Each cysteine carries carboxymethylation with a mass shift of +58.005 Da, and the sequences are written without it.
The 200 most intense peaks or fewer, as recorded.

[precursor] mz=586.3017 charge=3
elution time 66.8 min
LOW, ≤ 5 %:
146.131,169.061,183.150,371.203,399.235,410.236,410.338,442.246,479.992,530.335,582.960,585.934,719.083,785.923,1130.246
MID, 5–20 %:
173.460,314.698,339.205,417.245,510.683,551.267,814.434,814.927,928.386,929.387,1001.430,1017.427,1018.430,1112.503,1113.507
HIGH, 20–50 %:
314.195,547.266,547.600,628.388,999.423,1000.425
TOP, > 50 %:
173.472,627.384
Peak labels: 169.061 b2-H2O, 314.195 y6++, 314.698 y6++ isotope, 339.205 internal-PIQ, 371.203 internal-RVD, 399.235 y4-H2O, 417.245 y4, 530.335 y5, 627.384 y6, 628.388 y6 isotope, 785.923 y14++, 814.434 y15++, 928.386 b8-H2O, 929.387 b8-H2O isotope, 999.423 b9-H2O, 1000.425 b9-H2O isotope, 1001.430 b9-H2O 2nd isotope, 1017.427 b9, 1018.430 b9 isotope, 1112.503 b10-H2O, 1113.507 b10-H2O isotope
Best candidate: EGCDLRVDAIPIQAAK (confidence 90%)
Theoretical neutral mass: 1755.8825 Da; Precursor mass error: +0.4 ppm; Matched intensity: 60%; Bonds covered: 6 of 15; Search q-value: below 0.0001; Precursor neutral mass: 1755.883 Da; Residues the ladder does not order: C3-A9, Q13-K16

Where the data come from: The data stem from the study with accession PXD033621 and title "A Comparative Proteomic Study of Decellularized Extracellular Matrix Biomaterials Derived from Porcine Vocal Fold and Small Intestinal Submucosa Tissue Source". Taxonomy: Sus scrofa. The proteins underwent trypsin digestion. Spectra were acquired on Orbitrap Fusion.